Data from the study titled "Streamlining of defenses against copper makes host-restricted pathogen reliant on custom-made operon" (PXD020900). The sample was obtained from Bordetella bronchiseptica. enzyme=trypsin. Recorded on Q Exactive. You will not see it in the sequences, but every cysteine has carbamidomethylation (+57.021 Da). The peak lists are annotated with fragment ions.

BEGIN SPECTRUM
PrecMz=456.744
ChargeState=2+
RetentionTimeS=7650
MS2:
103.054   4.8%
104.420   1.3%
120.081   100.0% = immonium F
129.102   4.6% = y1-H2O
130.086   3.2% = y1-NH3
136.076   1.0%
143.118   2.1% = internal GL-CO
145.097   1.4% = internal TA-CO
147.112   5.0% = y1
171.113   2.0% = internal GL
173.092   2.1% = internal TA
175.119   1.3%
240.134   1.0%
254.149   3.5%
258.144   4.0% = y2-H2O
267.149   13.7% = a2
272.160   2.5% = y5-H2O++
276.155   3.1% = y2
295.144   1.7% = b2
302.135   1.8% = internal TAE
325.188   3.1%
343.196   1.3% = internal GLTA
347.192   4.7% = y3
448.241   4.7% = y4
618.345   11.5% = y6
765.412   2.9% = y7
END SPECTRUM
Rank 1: FFGLTAEK
Assignment confidence: 99%
Mods: none; Monoisotopic mass: 911.4753 Da; Matched intensity: 91%; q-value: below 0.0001; Protein: Transketolase (tkt, A0ABR4R9H4); Protein positions: 673-680; Taxon: Bordetella bronchiseptica; Neutral mass: 911.473 Da; Order taken from the database: G3-L4